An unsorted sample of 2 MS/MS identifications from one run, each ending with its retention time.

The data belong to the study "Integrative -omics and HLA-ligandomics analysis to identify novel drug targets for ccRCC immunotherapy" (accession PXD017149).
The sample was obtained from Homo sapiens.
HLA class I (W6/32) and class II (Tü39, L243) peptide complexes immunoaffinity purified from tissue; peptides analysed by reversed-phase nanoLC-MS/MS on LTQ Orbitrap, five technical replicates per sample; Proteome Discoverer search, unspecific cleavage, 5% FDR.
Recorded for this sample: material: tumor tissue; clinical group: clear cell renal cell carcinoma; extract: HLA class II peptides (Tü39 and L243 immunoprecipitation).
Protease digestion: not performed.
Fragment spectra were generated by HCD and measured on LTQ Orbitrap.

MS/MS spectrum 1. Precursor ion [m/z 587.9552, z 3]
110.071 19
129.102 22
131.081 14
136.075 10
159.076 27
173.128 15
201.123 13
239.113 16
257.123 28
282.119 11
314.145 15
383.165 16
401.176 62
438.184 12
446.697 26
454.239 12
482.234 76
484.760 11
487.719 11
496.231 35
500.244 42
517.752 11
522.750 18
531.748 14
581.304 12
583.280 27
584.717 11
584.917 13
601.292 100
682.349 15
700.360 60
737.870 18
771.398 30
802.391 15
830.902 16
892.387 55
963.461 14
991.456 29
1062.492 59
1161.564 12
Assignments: 257.123 -> y2, 314.145 -> y3, 401.176 -> y4, 500.244 -> y5, 601.292 -> y6, 700.360 -> y7, 771.398 -> y8, 737.870 -> y14^2+, 802.391 -> y15^2+, 830.902 -> y16^2+, 159.076 -> b2, 892.387 -> b8, 446.697 -> b8^2+, 991.456 -> b9, 496.231 -> b9^2+, 1062.492 -> b10, 531.748 -> b10^2+, 1161.564 -> b11, 239.113 -> y2-H2O, 383.165 -> y4-H2O, 482.234 -> y5-H2O, 583.280 -> y6-H2O, 682.349 -> y7-H2O, 438.184 -> b8-NH3^2+, 487.719 -> b9-NH3^2+, 131.081 -> a2, 963.461 -> a9, 173.128 -> VT-CO internal, 201.123 -> VT internal, 282.119 -> SGH internal, 110.071 -> imm H, 136.075 -> imm Y
Interpretation: TGENYRGNVAVTVSGHT
Match probability: 0.99
RT: 40.3 min

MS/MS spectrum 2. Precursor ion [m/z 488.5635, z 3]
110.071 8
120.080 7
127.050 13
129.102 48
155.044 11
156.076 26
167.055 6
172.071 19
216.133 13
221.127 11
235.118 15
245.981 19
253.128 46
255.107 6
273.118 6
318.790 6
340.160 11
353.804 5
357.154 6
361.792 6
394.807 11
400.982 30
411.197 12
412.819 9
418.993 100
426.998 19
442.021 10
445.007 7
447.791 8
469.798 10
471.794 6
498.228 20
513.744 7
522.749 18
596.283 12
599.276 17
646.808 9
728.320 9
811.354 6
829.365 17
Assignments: 156.076 -> y1, 253.128 -> y2, 340.160 -> y3, 411.197 -> y4, 498.228 -> y5, 599.276 -> y6, 728.320 -> y7, 829.365 -> y8, 522.749 -> y10^2+, 596.283 -> y11^2+, 646.808 -> y12^2+, 172.071 -> b2, 273.118 -> b3, 235.118 -> y2-H2O, 811.354 -> y8-H2O, 513.744 -> y10-H2O^2+, 155.044 -> b2-NH3, 255.107 -> b3-H2O, 216.133 -> SK internal, 110.071 -> imm H, 120.080 -> imm F
Interpretation: GNTFSKTETSASPH
Match probability: 0.99
RT: 26.7 min